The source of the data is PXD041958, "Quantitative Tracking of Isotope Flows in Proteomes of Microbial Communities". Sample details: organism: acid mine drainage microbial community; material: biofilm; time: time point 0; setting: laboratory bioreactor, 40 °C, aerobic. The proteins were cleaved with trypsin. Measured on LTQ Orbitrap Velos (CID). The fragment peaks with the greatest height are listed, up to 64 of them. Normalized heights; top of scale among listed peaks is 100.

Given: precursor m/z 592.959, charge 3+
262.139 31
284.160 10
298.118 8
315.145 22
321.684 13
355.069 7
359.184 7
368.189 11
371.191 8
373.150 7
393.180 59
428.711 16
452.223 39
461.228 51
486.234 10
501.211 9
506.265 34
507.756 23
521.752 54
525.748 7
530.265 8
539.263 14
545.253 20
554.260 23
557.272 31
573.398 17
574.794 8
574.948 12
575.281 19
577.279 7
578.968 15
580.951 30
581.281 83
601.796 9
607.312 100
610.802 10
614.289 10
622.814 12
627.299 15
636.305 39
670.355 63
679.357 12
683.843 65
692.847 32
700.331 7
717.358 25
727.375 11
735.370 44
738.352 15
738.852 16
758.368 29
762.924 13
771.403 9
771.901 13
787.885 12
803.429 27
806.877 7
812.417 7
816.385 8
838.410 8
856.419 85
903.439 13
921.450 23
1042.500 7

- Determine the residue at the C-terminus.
  Lysine (K)

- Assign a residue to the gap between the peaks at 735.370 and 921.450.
  With a residue mass of 186.079, tryptophan (W) matches the gap of 186.080.

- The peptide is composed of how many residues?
  15 residues.

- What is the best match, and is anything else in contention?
  SPVSWIGEWQTLMDK
Match confidence: firm

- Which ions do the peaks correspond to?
  y(2): 262.139
y(3): 393.180
y(4): 506.265
y(5): 607.312
y(6): 735.370
y(6)++: 368.189
y(7): 921.450
y(7)++: 461.228
y(8)++: 525.748
y(9)++: 554.260
y(10)++: 610.802
b(3): 284.160
b(4): 371.191
b(5): 557.272
b(6): 670.355
b(7): 727.375
b(8): 856.419
b(9): 1042.500
y(6)-H2O: 717.358
y(6)-H2O++: 359.184
y(7)-H2O: 903.439
y(7)-H2O++: 452.223
y(9)-H2O++: 545.253
y(10)-H2O++: 601.796
y(12)-H2O++: 738.352
y(13)-H2O++: 787.885
b(5)-H2O: 539.263
b(8)-H2O: 838.410
internal-WQ: 315.145
internal-GEW: 373.150
internal-WIGE: 486.234
internal-GEWQ: 501.211
y(12)-H2O++ isotope: 738.852

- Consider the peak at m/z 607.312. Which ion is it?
  At m/z 607.312: y(5), corresponding to the last 5 residues (TLMDK), charge 1+.

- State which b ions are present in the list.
  b3, b4, b5, b6, b7, b8 and b9.